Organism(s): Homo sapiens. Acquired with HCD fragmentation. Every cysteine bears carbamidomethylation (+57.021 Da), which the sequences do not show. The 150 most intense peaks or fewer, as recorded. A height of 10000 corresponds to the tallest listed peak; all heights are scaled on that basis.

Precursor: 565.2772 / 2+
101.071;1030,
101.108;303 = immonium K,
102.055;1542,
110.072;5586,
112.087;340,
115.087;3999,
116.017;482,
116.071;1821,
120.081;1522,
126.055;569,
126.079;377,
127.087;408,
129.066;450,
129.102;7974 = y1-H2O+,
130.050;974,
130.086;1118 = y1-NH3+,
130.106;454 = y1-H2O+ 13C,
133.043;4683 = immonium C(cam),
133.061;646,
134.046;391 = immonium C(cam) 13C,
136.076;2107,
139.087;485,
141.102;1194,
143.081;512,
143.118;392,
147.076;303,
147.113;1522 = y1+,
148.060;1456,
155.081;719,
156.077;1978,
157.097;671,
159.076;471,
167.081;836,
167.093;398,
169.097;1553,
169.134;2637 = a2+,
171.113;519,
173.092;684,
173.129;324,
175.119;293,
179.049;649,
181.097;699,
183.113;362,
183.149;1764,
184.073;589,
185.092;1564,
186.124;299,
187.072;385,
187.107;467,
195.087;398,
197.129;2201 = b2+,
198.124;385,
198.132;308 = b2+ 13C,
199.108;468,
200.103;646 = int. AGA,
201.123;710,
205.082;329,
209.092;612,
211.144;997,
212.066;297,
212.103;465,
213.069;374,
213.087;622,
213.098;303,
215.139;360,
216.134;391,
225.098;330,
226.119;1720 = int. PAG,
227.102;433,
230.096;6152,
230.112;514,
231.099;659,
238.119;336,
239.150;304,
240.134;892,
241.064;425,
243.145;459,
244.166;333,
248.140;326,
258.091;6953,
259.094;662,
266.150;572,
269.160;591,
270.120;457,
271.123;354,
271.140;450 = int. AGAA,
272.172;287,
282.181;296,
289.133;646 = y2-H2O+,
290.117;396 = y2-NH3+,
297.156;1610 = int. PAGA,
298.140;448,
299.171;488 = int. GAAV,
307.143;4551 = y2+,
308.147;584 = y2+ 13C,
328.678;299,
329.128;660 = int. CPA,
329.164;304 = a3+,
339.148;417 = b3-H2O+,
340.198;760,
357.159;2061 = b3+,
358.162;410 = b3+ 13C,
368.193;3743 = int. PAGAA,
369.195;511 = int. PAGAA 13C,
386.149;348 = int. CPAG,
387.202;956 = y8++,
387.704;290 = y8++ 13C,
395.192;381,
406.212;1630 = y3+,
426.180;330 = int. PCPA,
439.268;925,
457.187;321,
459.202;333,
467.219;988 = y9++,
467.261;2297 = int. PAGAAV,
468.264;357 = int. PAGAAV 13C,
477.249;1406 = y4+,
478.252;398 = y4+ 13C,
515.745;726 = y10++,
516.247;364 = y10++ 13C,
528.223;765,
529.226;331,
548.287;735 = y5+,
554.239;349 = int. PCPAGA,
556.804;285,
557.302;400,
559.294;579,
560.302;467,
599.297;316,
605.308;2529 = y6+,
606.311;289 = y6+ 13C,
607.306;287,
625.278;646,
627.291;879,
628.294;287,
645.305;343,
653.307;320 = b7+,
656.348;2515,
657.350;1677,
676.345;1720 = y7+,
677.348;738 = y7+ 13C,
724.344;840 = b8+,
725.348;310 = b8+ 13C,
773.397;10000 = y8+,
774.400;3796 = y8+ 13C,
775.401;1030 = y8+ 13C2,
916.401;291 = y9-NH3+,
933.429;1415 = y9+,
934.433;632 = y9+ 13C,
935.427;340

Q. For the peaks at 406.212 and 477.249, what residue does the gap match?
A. The spacing comes out at 71.037. That corresponds to alanine (A), residue mass 71.037.

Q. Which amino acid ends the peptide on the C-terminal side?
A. Lysine, symbol K.

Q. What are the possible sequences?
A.
* VPCPAGAAVCK (0.99)

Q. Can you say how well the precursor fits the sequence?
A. -1.9 ppm, based on a calculated m/z of 565.2783.

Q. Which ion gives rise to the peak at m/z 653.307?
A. What appears at m/z 653.307 is b7+, namely the first 7 residues (VPCPAGA), charge 1+.

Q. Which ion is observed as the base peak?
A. The peak at m/z 773.397 is the ion y8+, which here means the last 8 residues (PAGAAVCK), charge 1+.